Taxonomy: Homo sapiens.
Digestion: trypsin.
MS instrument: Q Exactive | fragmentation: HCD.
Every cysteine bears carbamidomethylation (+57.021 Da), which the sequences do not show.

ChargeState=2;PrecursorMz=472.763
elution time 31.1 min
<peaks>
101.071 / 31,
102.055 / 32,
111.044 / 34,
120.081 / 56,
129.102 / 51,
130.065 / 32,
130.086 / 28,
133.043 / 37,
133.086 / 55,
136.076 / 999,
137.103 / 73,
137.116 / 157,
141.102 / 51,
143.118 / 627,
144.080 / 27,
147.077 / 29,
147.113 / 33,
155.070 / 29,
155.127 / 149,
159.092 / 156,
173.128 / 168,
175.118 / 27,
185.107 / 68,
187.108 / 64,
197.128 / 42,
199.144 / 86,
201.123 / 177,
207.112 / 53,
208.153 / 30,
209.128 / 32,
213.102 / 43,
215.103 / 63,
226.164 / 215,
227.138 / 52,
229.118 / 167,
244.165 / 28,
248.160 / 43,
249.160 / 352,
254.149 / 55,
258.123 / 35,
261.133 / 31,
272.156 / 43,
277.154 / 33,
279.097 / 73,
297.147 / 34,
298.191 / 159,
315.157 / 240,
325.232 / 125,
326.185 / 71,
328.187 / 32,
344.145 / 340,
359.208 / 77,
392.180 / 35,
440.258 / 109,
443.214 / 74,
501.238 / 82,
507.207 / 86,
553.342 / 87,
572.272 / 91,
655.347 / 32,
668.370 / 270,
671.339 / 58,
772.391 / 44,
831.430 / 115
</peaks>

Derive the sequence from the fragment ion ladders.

Precursor m/z 472.763 at 2+ works out to 943.511 Da neutral mass.

In the y series, reading runs from the C-terminus and begins at water plus a proton (19.018):
y1 155.127: +136.109 = K(+8.01)
y2 226.164: +71.037 = A
y3 325.232: +99.068 = V
y4 440.258: +115.026 = D
y5 553.342: +113.084 = L/I
y6 668.370: +115.028 = D
y7 831.430: +163.060 = Y
Beyond the last y ion, up to the whole peptide (MH+): 113.09 = L/I

Take a proton (1.007) as the start and read the b series from the N-terminus:
b2 277.154: +276.147 = a gap, perhaps L/I + Y
b3 392.180: +115.026 = D

The matching sequence is LYDIDVAK[+8.0142], which has a calculated mass of 943.511 Da. The masses do not tell L from I, so that choice is not read from the ladders.

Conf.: 99%
Fragment annotation: 136.076 Imm-Y, 137.116 y1-H2O, 155.127 y1, 208.153 y2-H2O, 226.164 y2, 249.160 a2, 277.154 b2, 325.232 y3, 328.187 internal IDV, 344.145 internal DID, 392.180 b3, 440.258 y4, 443.214 internal DIDV, 507.207 internal YDID, 553.342 y5, 668.370 y6, 772.391 b7-H2O, 831.430 y7